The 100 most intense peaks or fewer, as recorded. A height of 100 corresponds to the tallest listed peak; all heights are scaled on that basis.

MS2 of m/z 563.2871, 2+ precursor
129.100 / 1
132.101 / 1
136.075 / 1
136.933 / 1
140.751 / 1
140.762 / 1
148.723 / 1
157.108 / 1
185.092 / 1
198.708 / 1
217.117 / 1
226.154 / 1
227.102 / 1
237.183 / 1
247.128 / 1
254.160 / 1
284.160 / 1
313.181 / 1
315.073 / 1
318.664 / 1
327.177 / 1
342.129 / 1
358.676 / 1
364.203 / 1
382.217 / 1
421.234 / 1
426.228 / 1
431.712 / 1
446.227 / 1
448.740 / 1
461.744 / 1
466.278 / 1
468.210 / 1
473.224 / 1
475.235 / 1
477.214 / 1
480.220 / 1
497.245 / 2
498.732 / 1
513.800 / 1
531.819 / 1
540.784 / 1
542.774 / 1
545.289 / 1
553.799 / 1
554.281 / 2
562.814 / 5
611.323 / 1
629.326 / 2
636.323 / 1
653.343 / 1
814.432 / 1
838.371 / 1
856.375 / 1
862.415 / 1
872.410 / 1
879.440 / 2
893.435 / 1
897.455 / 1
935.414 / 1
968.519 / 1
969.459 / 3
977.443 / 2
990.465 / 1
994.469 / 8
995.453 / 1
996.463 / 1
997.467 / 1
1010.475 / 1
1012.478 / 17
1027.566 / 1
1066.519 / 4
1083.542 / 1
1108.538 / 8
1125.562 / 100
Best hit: RPQDRPEDL
P(correct): 0.90
Calculated mass: 1124.5574 Da | Precursor error: +2.0 ppm | Bonds covered: 7 of 8 | Source protein: Exosome complex component 10 (EXOSC10, Q01780) | Residues: 223-231 | Neutral mass: 1124.560 Da | Order not shown by the fragments: P6-E7
Fragment ions: 1125.562 -> prec, 994.469 -> b8, 969.459 -> y8, 977.443 -> b8-NH3, 554.281 -> prec-H2O++, 629.326 -> y5, 497.245 -> b4, 879.440 -> b7, 636.323 -> b5-NH3, 862.415 -> b7-NH3, 327.177 -> b5++, 473.224 -> y4, 653.343 -> b5, 254.160 -> b2, 247.128 -> y2, 872.410 -> y7, 480.220 -> b4-NH3, 132.101 -> y1, 382.217 -> b3, 431.712 -> b7-NH3++, 318.664 -> b5-NH3++

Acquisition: Derived from Homo sapiens. Conditions of this sample: strain: C1R.B*07:02; material: B-lymphoblastoid cells; genotype: transfected with HLA-B*07:02; treatment: uninfected; extract: HLA class I peptides immunopurified with W6/32 antibody; fraction: pool 8. The samples were not digested with a protease. The peptides were measured on Q Exactive.